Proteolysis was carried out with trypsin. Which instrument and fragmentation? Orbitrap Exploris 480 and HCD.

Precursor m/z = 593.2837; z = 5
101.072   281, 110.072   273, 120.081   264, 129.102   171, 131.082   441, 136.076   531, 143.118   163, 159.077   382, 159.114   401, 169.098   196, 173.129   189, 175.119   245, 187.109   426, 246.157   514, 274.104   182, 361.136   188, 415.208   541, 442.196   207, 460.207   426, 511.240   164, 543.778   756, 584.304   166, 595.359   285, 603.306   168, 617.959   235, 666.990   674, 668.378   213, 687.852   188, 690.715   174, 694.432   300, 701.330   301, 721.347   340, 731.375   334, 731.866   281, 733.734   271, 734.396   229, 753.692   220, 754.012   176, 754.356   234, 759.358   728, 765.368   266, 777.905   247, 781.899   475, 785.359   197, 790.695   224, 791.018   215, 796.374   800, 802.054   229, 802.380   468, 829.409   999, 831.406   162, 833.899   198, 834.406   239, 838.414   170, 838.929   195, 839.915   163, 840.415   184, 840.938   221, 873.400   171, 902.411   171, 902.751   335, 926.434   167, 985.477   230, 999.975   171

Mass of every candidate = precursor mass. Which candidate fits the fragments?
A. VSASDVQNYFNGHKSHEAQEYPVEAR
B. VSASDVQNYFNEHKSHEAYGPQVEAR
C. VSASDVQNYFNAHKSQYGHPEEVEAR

The answer is C. How many b and y ions match? 14 for A, 13 for B and 19 for C.

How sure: 99%
Fragment assignments: {"101.072": "Q immonium", "110.072": "H immonium", "120.081": "F immonium", "131.082": "internal-SA-28", "136.076": "Y immonium", "159.077": "internal-SA", "159.114": "a2", "169.098": "b2-18", "175.119": "y1", "187.109": "b2", "246.157": "y2", "274.104": "internal-ASD", "361.136": "internal-SASD", "415.208": "y7^2", "442.196": "b5-18", "460.207": "b5", "603.306": "y5", "617.959": "y16^3", "666.990": "y17^3", "701.330": "y12^2", "721.347": "y18^3", "759.358": "y19^3", "765.368": "y13^2", "802.054": "y20^3", "829.409": "y7", "833.899": "y14^2", "834.406": "y14^2+i", "873.400": "y22^3", "902.411": "y23^3", "902.751": "y23^3+i", "926.434": "y16^2", "999.975": "y17^2"}